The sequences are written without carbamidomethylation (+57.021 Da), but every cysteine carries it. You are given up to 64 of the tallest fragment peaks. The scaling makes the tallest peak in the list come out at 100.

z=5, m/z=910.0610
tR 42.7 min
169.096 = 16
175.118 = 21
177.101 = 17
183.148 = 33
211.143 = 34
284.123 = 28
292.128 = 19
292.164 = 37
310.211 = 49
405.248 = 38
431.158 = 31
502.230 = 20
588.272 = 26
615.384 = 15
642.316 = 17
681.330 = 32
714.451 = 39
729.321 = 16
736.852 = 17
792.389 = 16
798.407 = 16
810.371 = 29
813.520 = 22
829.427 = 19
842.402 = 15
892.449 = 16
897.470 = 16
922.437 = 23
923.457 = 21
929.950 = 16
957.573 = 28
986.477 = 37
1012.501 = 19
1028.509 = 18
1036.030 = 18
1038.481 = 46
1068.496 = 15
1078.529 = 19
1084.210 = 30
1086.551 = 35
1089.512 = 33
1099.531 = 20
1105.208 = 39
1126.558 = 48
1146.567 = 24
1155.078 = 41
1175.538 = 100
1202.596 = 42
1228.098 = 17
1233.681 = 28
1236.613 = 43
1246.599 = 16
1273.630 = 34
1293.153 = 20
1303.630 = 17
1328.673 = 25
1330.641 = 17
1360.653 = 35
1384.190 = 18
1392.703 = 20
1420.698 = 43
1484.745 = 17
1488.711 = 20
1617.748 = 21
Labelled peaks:
- 1175.538: y9
- 310.211: internal-PIV
- 1038.481: y8
- 1236.613: y20^2
- 1155.078: y19^2
- 714.451: b6
- 1105.208: y28^3
- 405.248: b3
- 292.164: b2
- 1360.653: y11
- 1086.551: y18^2
- 211.143: internal-IP
- 183.148: internal-IP-CO
- 681.330: y5
- 431.158: internal-PADM[+15.9949]
- 810.371: y6
- 284.123: internal-PAD
- 957.573: b9
- 1233.681: b11
- 588.272: y9^2
- 1328.673: y22^2
- 1146.567: y19-NH3^2
- 813.520: b7
- 1617.748: y13
- 175.118: y1
- 1392.703: y23^2
- 1293.153: y21^2
- 1488.711: y12
- 292.128: internal-QY
- 1384.190: y23-NH3^2
- 1036.030: y17^2
- 1303.630: y10
- 1228.098: y20-NH3^2
- 929.950: y15^2
- 169.096: internal-PA
- 615.384: b5
Matches:
1) YKIPIVVSGFEPADM[+15.9949]VQAIYHTVLQLEQGKHEVENQYTR: very high, 99%
PTMs: oxidation on M15; Calculated mass: 4545.3002 Da; Error: -6.9 ppm; Explained intensity: 63%; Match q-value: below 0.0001; Neutral mass: 4545.269 Da; Order not shown by the fragments: Y1-K2, P4-I5, S8-G9, F10-E11, P12-V16, V23-L24, Q25-L26, E32-V33, N35-T38
Likely also present: IDGIFALDENDSVAALR (2+, m/z 909.96): y10 1089.512, y11 1202.596, y12 1273.630, y13 1420.698

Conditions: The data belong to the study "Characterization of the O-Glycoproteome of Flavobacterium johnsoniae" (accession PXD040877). The sample was prepared from Flavobacterium johnsoniae UW101. Sample conditions: strain: UW101; material: soluble fraction; extract: SDS-PAGE gel bands, trypsin digest. Digestion of the proteins employed trypsin. Mass spectrometer used: Orbitrap Fusion Lumos.